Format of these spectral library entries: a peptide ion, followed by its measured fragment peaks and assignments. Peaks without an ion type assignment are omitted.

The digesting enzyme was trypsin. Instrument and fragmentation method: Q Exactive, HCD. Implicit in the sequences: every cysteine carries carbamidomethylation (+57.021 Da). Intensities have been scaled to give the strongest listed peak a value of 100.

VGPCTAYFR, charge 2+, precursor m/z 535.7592
120.081	32	imm(F)
129.102	100	a2
133.043	27	imm(C(cam))
136.075	42	imm(Y)
157.097	26	b2
175.119	53	y1
315.112	17	int GPC
322.187	9	y2
457.712	61	y7++
485.250	20	y3
556.287	42	y4
657.334	73	y5
817.365	63	y6
914.413	14	y7
971.438	14	y8
Confidence: high, 99%